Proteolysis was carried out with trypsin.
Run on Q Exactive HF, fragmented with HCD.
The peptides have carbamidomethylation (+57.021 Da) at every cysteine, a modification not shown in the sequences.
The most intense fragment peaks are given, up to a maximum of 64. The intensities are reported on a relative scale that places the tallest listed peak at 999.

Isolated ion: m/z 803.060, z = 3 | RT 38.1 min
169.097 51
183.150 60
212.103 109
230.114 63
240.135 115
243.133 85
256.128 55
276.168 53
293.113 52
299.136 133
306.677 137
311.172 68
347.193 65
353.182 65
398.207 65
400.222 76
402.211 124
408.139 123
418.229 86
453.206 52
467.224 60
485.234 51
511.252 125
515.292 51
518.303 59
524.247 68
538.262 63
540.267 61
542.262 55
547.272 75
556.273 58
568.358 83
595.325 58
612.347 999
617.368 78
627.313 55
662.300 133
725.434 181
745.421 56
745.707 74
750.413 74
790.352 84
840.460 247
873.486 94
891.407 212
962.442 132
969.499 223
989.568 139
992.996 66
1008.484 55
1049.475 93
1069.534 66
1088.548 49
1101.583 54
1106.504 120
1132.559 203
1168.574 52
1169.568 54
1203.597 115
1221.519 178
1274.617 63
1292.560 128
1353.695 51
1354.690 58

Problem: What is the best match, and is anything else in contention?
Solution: FKELVQQLEAN(deam)GSATQDEAAEK
Match confidence: secure, 99%

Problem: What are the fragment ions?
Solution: b2 at 276.168, y3 at 347.193, y4-H2O at 400.222, y4 at 418.229, b4 at 518.303, y5 at 547.272, b5 at 617.368, y6 at 662.300, b6 at 745.421, y7 at 790.352, b7 at 873.486, y8 at 891.407, y9 at 962.442, y10 at 1049.475, y11 at 1106.504, y12 at 1221.519, y13 at 1292.560

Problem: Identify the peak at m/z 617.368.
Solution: m/z 617.368: b5, the first 5 residues (FKELV), charge 1+.

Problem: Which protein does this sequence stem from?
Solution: Sugar phosphate phosphatase (BJF96_g6513, A0AA44WFT4), residues 149 to 170; number of other genes with the same peptide: 1.